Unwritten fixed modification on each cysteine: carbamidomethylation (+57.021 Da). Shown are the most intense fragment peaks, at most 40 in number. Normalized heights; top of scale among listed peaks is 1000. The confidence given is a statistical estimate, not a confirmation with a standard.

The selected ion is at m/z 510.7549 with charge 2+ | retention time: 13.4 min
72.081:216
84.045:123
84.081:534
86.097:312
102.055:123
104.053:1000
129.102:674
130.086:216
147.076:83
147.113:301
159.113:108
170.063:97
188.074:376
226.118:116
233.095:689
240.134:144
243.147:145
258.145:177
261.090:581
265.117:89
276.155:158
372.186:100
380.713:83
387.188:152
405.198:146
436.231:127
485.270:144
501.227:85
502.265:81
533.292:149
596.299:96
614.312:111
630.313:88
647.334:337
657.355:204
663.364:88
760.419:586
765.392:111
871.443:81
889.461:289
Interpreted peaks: 147.11 -> y(1) +K, 276.16 -> y(2) +E, 405.20 -> y(3) +E, 533.29 -> y(4) +K, 647.33 -> y(5) +N, 760.42 -> y(6) +I, 380.71 -> y(6)++, 889.46 -> y(7) +E, 261.09 -> b(2) +ME, 129.10 -> y(1)-H2O, 130.09 -> y(1)-NH3, 258.15 -> y(2)-H2O, 387.19 -> y(3)-H2O, 630.31 -> y(5)-NH3, 871.44 -> y(7)-H2O, 436.23 -> y(7)-H2O++, 233.10 -> a(2), 243.15 -> internal NK, 372.19 -> internal NKE, 485.27 -> internal EINK, 501.23 -> internal NKEE, 84.05 -> imm. E-H2O, 84.08 -> imm. K-NH3, 86.10 -> imm. L/I, 102.06 -> imm. E, 104.05 -> imm. M
Candidate sequences:
1) MEINKEEK (99%)
Molecular formula: C42H73N11O16S; Theoretical neutral mass: 1019.4957 Da; Mass error: -0.5 ppm; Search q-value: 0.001; Protein match: Inorganic pyrophosphatase (MEDL_43869, A0A8S3TC42)

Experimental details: The sample analysed here came from Mytilus edulis. Sample conditions: material: digestive gland mitochondria; extract: phosphoprotein enrichment; treatment: hypoxia-reoxygenation (10 min anoxia, 15 min reoxygenation). Peptides were generated by digestion with trypsin. Spectra from Q Exactive.